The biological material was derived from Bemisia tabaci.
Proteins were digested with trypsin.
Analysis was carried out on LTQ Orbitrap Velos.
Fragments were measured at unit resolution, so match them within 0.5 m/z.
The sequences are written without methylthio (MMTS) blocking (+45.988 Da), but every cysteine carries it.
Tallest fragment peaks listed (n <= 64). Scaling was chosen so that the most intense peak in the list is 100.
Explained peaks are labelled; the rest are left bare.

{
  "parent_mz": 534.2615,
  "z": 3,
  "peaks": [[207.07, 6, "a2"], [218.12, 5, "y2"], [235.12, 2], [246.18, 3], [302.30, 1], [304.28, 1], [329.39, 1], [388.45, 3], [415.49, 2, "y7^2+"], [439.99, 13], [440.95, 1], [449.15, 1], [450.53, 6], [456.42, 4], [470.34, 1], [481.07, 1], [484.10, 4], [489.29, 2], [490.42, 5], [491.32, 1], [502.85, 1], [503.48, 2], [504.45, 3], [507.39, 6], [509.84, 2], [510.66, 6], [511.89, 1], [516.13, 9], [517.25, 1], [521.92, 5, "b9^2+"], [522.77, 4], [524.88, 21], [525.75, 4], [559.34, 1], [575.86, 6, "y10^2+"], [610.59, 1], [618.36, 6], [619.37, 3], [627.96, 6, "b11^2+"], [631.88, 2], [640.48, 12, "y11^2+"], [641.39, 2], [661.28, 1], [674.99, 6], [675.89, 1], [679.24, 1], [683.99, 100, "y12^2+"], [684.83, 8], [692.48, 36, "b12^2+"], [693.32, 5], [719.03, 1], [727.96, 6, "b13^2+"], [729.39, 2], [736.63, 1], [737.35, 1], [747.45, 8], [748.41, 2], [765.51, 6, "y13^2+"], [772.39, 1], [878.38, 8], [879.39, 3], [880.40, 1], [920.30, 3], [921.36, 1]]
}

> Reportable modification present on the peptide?
No modification to report.

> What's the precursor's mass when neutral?
(m/z − 1.00728) × 3 = 1599.763 Da.

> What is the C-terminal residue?
The residue is lysine (K).

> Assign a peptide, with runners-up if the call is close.
AYSEAIHRNPDEAK
Probability: 0.99

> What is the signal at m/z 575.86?
m/z 575.86, ion y10^2+, the last 10 residues (AIHRNPDEAK), charge 2+.

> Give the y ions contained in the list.
y2, y7, y10, y11, y12 and y13.

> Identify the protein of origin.
Stress-induced-phosphoprotein 1 (BEMITA_LOCUS11563, A0A9P0CD75), residues 398 to 411.

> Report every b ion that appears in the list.
b9, b11, b12 and b13.